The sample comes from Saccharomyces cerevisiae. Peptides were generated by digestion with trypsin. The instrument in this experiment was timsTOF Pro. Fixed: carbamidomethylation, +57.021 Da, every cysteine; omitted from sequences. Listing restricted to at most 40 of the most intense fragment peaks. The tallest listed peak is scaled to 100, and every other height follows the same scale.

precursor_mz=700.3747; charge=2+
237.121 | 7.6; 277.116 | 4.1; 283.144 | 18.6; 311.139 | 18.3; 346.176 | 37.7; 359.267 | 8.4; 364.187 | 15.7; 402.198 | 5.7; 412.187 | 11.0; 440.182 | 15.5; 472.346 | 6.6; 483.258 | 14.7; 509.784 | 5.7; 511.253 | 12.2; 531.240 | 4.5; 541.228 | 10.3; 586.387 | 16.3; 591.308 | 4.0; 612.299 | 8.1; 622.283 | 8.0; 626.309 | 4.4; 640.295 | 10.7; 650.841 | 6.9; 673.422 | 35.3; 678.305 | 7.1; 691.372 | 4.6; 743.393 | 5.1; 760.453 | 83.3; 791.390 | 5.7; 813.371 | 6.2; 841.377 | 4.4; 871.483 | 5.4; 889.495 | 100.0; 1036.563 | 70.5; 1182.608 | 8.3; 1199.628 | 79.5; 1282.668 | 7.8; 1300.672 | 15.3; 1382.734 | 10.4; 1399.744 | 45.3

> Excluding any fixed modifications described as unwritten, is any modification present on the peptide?
None to report.

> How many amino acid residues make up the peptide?
12 amino acid residues.

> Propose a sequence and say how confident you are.
VTYFESSNILVK (high)

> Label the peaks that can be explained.
359.267 = y3, 472.346 = y4, 586.387 = y5, 673.422 = y6, 760.453 = y7, 889.495 = y8, 1036.563 = y9, 1199.628 = y10, 1300.672 = y11, 650.841 = y11²⁺, 364.187 = b3, 511.253 = b4, 640.295 = b5, 871.483 = y8-H2O, 509.784 = y9-H2O²⁺, 1182.608 = y10-NH3, 591.308 = y10-H2O²⁺, 1282.668 = y11-H2O, 346.176 = b3-H2O, 622.283 = b5-H2O, 483.258 = a4, 612.299 = a5, 691.372 = precursor-H2O²⁺, 1399.744 = precursor, 277.116 = int(FE), 283.144 = int(YF-CO), 311.139 = int(YF), 402.198 = int(SSNI), 412.187 = int(TYF), 440.182 = int(YFE), 541.228 = int(TYFE)

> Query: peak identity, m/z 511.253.
The peak at m/z 511.253 is the ion b4, which here means the first 4 residues (VTYF), charge 1+.

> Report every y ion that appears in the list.
y3, y4, y5, y6, y7, y8, y9, y10 and y11.

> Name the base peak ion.
The ion observed at m/z 889.495 is y8. It represents the last 8 residues (ESSNILVK), charge 1+.